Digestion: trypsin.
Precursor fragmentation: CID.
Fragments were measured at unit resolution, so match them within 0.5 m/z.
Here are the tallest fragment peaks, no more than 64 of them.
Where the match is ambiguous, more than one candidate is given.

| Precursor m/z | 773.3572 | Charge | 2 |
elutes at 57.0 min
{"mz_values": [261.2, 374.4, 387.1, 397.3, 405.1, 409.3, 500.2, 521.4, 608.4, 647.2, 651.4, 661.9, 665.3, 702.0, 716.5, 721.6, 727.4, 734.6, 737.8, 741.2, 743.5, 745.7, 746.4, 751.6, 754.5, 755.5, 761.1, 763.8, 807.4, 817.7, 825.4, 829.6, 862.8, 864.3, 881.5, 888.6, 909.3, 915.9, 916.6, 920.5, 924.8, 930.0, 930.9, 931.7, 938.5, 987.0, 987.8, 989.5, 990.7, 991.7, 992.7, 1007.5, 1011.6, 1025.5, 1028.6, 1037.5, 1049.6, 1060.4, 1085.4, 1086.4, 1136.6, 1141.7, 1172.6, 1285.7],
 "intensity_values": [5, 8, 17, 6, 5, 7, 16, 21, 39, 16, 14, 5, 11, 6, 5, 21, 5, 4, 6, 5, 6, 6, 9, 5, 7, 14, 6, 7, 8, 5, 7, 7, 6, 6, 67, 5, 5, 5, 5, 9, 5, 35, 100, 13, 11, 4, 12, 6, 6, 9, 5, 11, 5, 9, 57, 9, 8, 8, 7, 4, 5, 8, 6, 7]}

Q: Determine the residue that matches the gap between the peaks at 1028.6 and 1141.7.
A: The separation is 113.1, consistent with leucine or isoleucine (L/I) at residue mass 113.1.

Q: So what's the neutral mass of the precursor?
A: The calculation (m/z − 1.00728) × 2 returns 1544.700 Da.

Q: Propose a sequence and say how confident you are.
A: EDC[+57.0215]LFC[+57.0215]LSFLNK (99%)

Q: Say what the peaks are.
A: y(2) 261.2, y(3) 374.4, y(4) 521.4, y(5) 608.4, y(6) 721.6, y(7) 881.5, y(8) 1028.6, y(9) 1141.7, y(10)++ 651.4, b(3) 405.1, b(5) 665.3, b(6) 825.4, b(7) 938.5, b(8) 1025.5, b(9) 1172.6, b(10) 1285.7, y(8)-NH3 1011.6, b(3)-H2O 387.1, b(4)-H2O 500.2, b(5)-H2O 647.2, b(6)-H2O 807.4, b(7)-H2O 920.5, b(8)-H2O 1007.5

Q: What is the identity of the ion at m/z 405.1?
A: m/z 405.1 is identified as b(3), representing the first 3 residues (EDC), charge 1+.

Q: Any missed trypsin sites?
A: The peptide contains none.

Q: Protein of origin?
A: Replication initiation control protein YabA (yabA, P37542), residues 107 to 118.

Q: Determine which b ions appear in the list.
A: b3, b5, b6, b7, b8, b9 and b10.